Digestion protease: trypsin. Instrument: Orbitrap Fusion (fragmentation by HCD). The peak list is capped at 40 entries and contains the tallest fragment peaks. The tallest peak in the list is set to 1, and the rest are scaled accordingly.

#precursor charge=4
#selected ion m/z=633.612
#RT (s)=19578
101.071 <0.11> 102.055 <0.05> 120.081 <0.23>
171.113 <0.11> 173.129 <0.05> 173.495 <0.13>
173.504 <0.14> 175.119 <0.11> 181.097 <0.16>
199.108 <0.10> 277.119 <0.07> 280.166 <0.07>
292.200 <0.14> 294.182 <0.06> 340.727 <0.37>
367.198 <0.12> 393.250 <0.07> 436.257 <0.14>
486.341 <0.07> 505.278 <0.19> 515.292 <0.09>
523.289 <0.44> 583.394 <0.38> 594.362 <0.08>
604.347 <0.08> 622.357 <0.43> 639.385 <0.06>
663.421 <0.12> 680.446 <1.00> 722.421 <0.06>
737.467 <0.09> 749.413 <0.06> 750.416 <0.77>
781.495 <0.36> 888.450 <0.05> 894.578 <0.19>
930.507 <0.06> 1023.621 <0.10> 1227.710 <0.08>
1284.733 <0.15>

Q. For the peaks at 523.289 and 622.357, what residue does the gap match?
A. The gap is 99.068, which matches valine (V), residue mass 99.068.

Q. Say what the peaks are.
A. 101.071 imm(Q) | 102.055 imm(E) | 120.081 imm(F) | 171.113 LG internal | 175.119 y1 | 181.097 PT-H2O internal | 199.108 PT internal | 277.119 FE internal | 292.200 y5²⁺ | 294.182 PPV internal | 340.727 y6²⁺ | 393.250 PPVV internal | 436.257 b1 | 486.341 y4 | 505.278 b2-H2O | 523.289 b2 | 583.394 y5 | 594.362 a3 | 604.347 b3-H2O | 622.357 b3 | 663.421 y6-NH3 | 680.446 y6 | 722.421 a4 | 750.416 b4 | 781.495 y7 | 894.578 y8 | 930.507 b6-H2O | 1023.621 y9 | 1227.710 y11 | 1284.733 y12

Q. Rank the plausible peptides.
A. [+304.2071]-MSVQPTVSLGGFEITPPVVLR (almost certain)